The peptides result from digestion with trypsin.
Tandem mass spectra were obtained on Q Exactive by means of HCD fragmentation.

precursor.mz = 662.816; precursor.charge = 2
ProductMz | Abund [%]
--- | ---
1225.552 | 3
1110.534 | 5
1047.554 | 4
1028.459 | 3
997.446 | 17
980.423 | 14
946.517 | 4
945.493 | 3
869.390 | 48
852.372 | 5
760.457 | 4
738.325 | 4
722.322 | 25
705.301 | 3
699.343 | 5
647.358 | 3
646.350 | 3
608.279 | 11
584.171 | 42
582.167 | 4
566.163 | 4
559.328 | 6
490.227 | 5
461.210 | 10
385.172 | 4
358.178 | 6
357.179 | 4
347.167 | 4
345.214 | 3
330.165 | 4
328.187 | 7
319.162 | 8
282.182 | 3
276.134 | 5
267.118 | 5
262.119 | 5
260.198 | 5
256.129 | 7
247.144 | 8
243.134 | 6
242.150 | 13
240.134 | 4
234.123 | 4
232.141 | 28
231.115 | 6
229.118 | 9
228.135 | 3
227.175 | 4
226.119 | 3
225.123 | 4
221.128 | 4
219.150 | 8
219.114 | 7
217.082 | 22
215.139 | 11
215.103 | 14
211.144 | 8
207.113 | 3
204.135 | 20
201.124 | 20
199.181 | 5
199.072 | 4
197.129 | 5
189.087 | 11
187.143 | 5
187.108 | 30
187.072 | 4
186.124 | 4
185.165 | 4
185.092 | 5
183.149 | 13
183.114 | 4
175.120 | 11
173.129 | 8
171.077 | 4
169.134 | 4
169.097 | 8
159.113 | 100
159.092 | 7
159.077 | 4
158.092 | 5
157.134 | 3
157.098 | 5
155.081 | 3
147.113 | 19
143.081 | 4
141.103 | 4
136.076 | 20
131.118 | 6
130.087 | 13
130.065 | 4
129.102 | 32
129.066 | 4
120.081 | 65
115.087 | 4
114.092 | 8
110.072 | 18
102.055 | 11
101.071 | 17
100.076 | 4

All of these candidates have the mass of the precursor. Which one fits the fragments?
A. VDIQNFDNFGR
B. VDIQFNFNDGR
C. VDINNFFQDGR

B.

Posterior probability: 99%
Peak identities: immonium Q (101.071), immonium F (120.081), y1-NH3 (158.092), y1 (175.120), a2 (187.108), b2 (215.103), y2 (232.141), b3 (328.187), y3 (347.167), int. DIQ (357.179), y4 (461.210), y8-H2O²⁺ (490.227), y5 (608.279), b6-H2O (699.343), y6-NH3 (705.301), y6 (722.322), y7 (869.390), y8-NH3 (980.423), y8 (997.446), y9 (1110.534), y10 (1225.552)